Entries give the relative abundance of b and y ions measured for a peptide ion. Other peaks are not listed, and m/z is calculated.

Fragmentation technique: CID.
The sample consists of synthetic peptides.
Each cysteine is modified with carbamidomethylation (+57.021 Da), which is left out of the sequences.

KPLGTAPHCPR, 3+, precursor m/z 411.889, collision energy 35
226.155[0.02] = b2
272.172[0.04] = y2
285.134[0.02] = y4++
333.661[0.12] = y5++
369.179[0.26] = y6++
401.732[0.06] = b8++
432.202[0.11] = y3
448.214[0.07] = y8++
481.747[0.02] = b9++
497.308[0.01] = b5
504.756[0.14] = y9++
553.282[1.00] = y10++
568.345[0.05] = b6
569.261[0.06] = y4
666.314[0.10] = y5
737.351[0.02] = y6
895.420[0.03] = y8

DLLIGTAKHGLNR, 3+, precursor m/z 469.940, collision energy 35
201.627[0.23] = y3++
229.118[0.22] = b2
230.137[0.02] = y4++
298.667[0.05] = y5++
342.202[0.22] = b3
362.714[0.01] = y6++
398.233[0.03] = y7++
448.757[0.06] = y8++
455.286[0.07] = b4
459.267[0.11] = y4
477.267[0.54] = y9++
533.809[0.60] = y10++
590.352[1.00] = y11++
596.326[0.12] = y5

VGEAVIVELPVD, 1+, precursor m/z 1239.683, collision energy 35
456.245[0.01] = b5
569.329[0.07] = b6
668.398[0.08] = b7
671.361[0.02] = y6
784.445[0.02] = y7
797.440[0.28] = b8
910.524[1.00] = b9
1007.577[0.03] = b10
1106.646[0.13] = b11

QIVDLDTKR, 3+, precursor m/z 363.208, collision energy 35
175.119[0.06] = y1
202.634[0.50] = y3++
242.150[0.06] = b2
260.148[0.19] = y4++
316.690[1.00] = y5++
374.203[1.00] = y6++
423.738[0.69] = y7++
456.245[0.19] = b4
480.280[0.12] = y8++

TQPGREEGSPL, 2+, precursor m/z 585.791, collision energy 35
229.155[0.13] = y2
230.114[0.22] = b2
316.187[0.02] = y3
373.208[0.01] = y4
399.691[0.08] = b7++
428.201[0.01] = b8++
471.717[0.86] = b9++
502.251[0.01] = y5
520.244[0.09] = b10++
540.289[0.02] = b5
669.331[0.01] = b6
798.374[0.03] = b7
844.416[0.01] = y8
855.396[0.02] = b8
941.469[1.00] = y9
942.428[0.62] = b9

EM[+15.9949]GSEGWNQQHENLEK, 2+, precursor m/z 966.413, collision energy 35
389.239[0.08] = y3
503.282[0.33] = y4
632.325[0.50] = y5
691.826[0.17] = y11++
769.384[0.83] = y6
793.282[0.17] = b7
799.863[0.08] = y13++
828.839[1.00] = b14++
897.442[0.33] = y7
901.892[0.33] = y15++
907.325[0.25] = b8
1025.501[0.33] = y8
1139.544[0.67] = y9
1163.442[0.08] = b10
1300.501[0.17] = b11
1325.623[0.17] = y10
1382.645[0.50] = y11
1429.544[0.25] = b12
1511.687[0.17] = y12
1656.671[0.08] = b14

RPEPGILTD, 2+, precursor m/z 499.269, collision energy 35
235.092[0.26] = y2
254.161[0.07] = b2
325.685[0.01] = b6++
348.177[0.18] = y3
382.227[0.09] = b7++
383.204[0.12] = b3
432.751[1.00] = b8++
461.261[0.05] = y4
480.257[0.16] = b4
518.282[0.02] = y5
537.278[0.04] = b5
615.335[0.23] = y6
650.362[0.44] = b6
744.377[0.06] = y7
763.446[0.57] = b7
841.430[0.02] = y8
864.494[0.06] = b8

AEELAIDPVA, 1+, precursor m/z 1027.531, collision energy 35
330.130[0.02] = b3
401.203[0.09] = y4
443.214[0.07] = b4
514.287[0.34] = y5
585.324[0.06] = y6
627.335[0.71] = b6
698.408[0.08] = y7
742.362[1.00] = b7
827.451[0.06] = y8
839.415[0.10] = b8
938.483[0.95] = b9

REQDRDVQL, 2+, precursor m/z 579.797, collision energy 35
260.160[0.01] = y2
286.151[0.05] = b2
343.172[0.09] = b5++
359.229[0.02] = y3
400.686[1.00] = b6++
414.210[0.03] = b3
450.220[0.10] = b7++
514.249[0.17] = b8++
529.237[0.54] = b4
630.357[0.49] = y5
685.338[0.02] = b5
745.384[0.03] = y6
800.365[0.03] = b6
873.442[0.05] = y7
1002.485[0.05] = y8

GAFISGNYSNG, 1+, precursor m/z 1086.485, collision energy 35
389.218[0.02] = b4
440.178[0.04] = y4
533.272[0.09] = b6
554.221[0.09] = y5
611.242[0.23] = y6
647.315[0.15] = b7
698.274[1.00] = y7
810.378[0.92] = b8
811.358[0.66] = y8
897.410[0.62] = b9
958.427[0.77] = y9
1011.453[0.85] = b10

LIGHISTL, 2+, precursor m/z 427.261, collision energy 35
132.102[0.11] = y1
211.132[0.01] = b4++
227.175[0.24] = b2
233.150[0.14] = y2
284.197[0.03] = b3
314.177[0.02] = y6++
320.182[0.06] = y3
361.713[0.33] = b7++
370.719[0.10] = y7++
421.256[0.10] = b4
534.340[0.14] = b5
621.372[0.17] = b6
627.346[1.00] = y6
722.420[0.48] = b7
740.430[0.10] = y7